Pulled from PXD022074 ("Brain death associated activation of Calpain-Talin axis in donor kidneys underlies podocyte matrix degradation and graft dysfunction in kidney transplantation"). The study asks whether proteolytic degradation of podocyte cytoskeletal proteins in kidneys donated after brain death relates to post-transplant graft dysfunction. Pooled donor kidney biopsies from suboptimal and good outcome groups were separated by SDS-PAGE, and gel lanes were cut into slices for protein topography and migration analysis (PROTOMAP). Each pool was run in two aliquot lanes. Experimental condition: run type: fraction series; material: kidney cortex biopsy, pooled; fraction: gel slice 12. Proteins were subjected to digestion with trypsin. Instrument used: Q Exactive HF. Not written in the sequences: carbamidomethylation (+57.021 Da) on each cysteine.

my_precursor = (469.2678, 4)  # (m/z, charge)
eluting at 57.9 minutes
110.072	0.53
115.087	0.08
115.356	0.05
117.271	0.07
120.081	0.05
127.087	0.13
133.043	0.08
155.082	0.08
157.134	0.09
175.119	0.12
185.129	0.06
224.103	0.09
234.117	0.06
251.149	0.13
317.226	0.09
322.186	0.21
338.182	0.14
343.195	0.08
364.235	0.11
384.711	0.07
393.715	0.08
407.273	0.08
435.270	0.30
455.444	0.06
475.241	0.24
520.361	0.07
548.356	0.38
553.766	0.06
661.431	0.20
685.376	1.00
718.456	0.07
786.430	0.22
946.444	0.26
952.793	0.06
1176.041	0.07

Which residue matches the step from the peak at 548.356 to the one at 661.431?
Subtraction gives 113.075, which matches the residue mass of leucine or isoleucine (L/I) (113.084).

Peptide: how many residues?
16 residues in total.

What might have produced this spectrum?
LALHLLLGPCTPIHYR
Confidence: secure, 98%

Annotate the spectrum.
175.119 → y1
338.182 → y2
475.241 → y3
685.376 → y5
343.195 → y5++
786.430 → y6
393.715 → y6++
946.444 → y7
185.129 → b2
435.270 → b4
548.356 → b5
661.431 → b6
384.711 → y6-H2O++
407.273 → b8-H2O++
157.134 → a2
520.361 → a5
127.087 → int(GP-CO)
155.082 → int(GP)
251.149 → int(LH)
322.186 → int(ALH)
364.235 → int(LHL)
110.072 → H immonium
133.043 → C(cam) immonium

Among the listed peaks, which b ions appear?
b2, b4, b5 and b6.

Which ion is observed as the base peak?
Ion y5 is the peak at m/z 685.376: the last 5 residues (PIHYR), charge 1+.

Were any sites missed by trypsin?
No missed cleavages.